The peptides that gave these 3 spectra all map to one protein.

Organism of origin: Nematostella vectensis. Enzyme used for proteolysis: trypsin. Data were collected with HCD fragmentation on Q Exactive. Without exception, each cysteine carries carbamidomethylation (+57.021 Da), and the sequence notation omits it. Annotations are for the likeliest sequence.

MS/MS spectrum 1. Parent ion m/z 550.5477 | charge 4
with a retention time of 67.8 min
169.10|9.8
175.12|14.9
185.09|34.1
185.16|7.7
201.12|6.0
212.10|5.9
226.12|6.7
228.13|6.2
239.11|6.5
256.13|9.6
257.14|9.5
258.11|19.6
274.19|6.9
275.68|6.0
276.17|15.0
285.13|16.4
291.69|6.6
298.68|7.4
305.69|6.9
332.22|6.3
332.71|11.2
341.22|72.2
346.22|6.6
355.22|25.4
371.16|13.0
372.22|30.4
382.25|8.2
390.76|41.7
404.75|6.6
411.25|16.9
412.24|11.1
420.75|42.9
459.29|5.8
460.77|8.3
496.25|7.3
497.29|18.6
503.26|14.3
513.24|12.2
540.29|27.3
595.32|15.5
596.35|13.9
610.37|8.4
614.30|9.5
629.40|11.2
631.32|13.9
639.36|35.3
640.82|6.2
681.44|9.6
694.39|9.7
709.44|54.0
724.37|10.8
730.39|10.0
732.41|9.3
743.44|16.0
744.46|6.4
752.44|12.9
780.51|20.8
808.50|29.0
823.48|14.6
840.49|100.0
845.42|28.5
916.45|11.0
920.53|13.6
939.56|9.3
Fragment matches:
639.36  y5
540.29  y4
411.25  y3
285.13  b2
175.12  y1
823.48  y7
631.32  b11-18^2
920.53  y8
752.44  y6
513.24  b4
412.24  y7^2
724.37  b13^2
614.30  b5
257.14  a2
460.77  y8^2
274.19  y2
Candidates, best first:
1. HFLDTHTGKEIPAIVEHVR, high, 99%
Probably co-isolated: RKPDLVVPNGLNVVK, charge 3, m/z 550.00; its peaks: y4 459.29, b4 497.29, y6 629.40, b6 709.44, y7 743.44, b7 808.50, y8 840.49

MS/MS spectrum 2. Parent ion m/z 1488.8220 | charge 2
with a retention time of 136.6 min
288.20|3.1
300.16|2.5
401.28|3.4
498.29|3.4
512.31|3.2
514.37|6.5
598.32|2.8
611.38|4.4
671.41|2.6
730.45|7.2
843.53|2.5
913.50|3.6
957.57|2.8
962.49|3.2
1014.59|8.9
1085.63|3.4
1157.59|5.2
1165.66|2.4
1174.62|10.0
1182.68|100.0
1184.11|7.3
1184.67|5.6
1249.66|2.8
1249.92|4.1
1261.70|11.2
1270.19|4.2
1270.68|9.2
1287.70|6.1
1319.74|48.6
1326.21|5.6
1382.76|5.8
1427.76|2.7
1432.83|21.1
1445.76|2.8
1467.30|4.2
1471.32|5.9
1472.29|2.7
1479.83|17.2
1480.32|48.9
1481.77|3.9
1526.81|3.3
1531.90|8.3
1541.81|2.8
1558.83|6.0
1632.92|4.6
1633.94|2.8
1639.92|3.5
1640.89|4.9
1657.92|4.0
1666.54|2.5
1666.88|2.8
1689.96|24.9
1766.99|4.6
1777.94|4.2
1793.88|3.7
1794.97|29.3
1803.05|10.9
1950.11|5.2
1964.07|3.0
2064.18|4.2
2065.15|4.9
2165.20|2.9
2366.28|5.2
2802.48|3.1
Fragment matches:
1182.68  y11
1480.32  precursor-17^2
1319.74  y12
1794.97  b17
1689.96  y16
1432.83  y13
1479.83  precursor-18^2
1261.70  y24^2
1803.05  y17
1174.62  b11
1270.68  b12-17
1014.59  y9
1531.90  y14
730.45  y6
514.37  y4
1287.70  b12
1382.76  y26^2
1326.21  y25^2
1950.11  y18
2366.28  y22
1157.59  b11-17
1640.89  b16-17
1632.92  y15
611.38  b6
2064.18  y19
1777.94  b17-17
1657.92  b16
913.50  b9
1639.92  b16-18
1085.63  y10
401.28  y3
1526.81  b15-18
512.31  b5
288.20  y2
2165.20  y20
1445.76  b14
957.57  y8
1427.76  b14-18
300.16  int LEG
843.53  y7
1165.66  y11-17
Candidates, best first:
1. VILEGVSNTNFLGTVIHPAGNISELLLR, fairly high, 90%

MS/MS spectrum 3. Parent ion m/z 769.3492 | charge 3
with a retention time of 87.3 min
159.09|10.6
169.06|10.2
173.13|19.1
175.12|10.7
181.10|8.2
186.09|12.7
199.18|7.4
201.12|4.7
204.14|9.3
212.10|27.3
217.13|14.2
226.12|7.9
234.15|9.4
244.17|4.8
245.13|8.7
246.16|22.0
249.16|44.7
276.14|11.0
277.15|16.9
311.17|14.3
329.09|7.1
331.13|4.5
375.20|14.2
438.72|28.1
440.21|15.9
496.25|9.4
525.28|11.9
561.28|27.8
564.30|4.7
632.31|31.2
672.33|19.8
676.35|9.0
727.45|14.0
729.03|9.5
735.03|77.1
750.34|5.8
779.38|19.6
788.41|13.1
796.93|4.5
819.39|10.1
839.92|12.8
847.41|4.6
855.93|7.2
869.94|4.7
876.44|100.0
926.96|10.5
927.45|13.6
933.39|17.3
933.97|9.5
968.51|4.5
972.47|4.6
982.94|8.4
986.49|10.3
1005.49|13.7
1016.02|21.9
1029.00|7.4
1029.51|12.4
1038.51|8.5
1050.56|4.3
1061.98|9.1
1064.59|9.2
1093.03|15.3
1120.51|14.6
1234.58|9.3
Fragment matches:
876.44  y7
632.31  y5
438.72  y7^2
561.28  y4
246.16  y2
779.38  y6
440.21  int PNVE
1120.51  y9
311.17  int PNV
375.20  y3
1005.49  y8
186.09  b2
175.12  y1
159.09  imm. W
169.06  b2-17
496.25  b5
331.13  int TND
Candidates, best first:
1. ANPNVESSTATNDEPFAWEAR, high, 99%

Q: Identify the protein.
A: Staphylococcal nuclease domain-containing protein 1 (NEMVEDRAFT_v1g183195, A7RXU0).

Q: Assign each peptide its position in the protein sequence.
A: ANPNVESSTATNDEPFAWEAR (52-72), HFLDTHTGKEIPAIVEHVR (175-193), VILEGVSNTNFLGTVIHPAGNISELLLR (252-279).

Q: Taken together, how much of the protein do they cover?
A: The sequence coverage is 68 of 897 residues, equal to 8%.